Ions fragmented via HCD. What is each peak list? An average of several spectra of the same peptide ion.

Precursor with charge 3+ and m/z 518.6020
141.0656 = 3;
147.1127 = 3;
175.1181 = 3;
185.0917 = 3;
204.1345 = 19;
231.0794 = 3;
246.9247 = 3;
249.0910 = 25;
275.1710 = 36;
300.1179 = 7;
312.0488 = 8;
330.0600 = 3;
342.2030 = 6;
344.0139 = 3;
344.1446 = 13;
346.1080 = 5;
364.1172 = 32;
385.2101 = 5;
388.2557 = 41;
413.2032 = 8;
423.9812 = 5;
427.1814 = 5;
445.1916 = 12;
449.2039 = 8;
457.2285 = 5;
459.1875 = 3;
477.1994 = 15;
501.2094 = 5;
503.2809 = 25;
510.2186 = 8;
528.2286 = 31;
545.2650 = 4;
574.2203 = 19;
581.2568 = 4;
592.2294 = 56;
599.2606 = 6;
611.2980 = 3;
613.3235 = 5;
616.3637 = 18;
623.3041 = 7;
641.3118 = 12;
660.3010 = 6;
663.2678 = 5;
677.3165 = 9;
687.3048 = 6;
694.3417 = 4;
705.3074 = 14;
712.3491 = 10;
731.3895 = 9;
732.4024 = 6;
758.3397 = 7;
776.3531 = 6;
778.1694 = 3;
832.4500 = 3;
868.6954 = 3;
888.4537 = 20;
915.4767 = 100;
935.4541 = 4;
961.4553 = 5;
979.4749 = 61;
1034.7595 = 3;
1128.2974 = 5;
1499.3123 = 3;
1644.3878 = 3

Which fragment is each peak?
147.11: y1 +K
204.13: y2 +G
275.17: y3 +A
388.26: y4 +L
503.28: y5 +D
616.36: y6 +L
731.39: y7 +D
832.45: y8 +T
979.47: y9 +M[Oxidation]
915.48: y9-CH4SO
961.46: y9-H2O
342.20: internal LDL
344.14: internal DLD
346.11: internal M[Oxidation]TD-H2O
364.12: internal M[Oxidation]TD
445.19: internal TDLD
457.23: internal DLDL
477.20: internal M[Oxidation]TDL
732.40: y7 isotope

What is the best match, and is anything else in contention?
M[Oxidation]SVIKM[Oxidation]TDLDLAGK (99%)

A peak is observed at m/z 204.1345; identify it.
That peak, m/z 204.1345, is y2: the last 2 residues (GK), charge 1+.

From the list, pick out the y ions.
y1, y2, y3, y4, y5, y6, y7, y8 and y9.

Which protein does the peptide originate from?
Phosphoglycerate kinase (pgk, P0A799), residues 1 to 14.